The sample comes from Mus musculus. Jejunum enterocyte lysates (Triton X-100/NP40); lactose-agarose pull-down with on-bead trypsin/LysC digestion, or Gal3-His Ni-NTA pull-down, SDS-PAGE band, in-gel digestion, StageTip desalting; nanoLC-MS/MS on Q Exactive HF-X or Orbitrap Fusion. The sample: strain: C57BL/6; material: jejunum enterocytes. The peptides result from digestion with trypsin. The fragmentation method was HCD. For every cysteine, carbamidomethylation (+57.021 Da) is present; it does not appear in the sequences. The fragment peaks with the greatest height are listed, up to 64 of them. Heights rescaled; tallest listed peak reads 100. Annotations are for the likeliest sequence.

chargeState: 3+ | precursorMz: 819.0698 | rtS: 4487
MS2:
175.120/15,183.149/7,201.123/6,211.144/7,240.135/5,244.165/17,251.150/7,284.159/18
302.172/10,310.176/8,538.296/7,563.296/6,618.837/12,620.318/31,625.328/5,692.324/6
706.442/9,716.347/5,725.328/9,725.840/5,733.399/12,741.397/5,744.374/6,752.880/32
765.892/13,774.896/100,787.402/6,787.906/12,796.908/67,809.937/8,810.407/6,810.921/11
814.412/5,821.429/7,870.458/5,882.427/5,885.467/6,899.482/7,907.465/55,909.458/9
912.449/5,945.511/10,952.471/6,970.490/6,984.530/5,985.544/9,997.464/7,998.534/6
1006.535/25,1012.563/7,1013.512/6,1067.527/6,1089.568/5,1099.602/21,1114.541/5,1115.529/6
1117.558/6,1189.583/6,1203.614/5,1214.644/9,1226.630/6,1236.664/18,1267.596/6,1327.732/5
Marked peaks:
- y1+ +R, 175.120
- y5+, 563.296
- y6+ +G, 620.318
- y7+ +L, 733.399
- y9+ +SS, 907.465
- y10+ +V, 1006.535
- y12+ +NM[Oxidation], 1267.596
- b9+, 970.490
- b10+ +F, 1117.558
- b13++ +ANM[Oxidation], 725.328
- y11-CH4SO+, 1089.568
- y12-CH4SO+, 1203.614
- b9-H2O+, 952.471
- b17-H2O++, 909.458
Match: GSEKPLEQTFANM[Oxidation]VSSLGSGMIR
How sure: 90%
Molecular formula: C103H171N29O36S2
Precursor error: -0.3 ppm
Share of listed intensity explained: 25%
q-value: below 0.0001
From protein: Phosphatidylinositol-3-phosphatase SAC1 (Sacm1l, Q9EP69)
Protein positions: 312-334
Measured neutral mass: 2454.188 Da
Further peaks fit a co-eluting peptide: STLVHSLFLTDLYK (2+), giving b3+ 302.172, y2+ 310.176, b5+ 538.296, b6+ 625.328, y7+ 899.482, y9+ 1099.602, b11+ 1214.644, y10+ 1236.664, b12+ 1327.732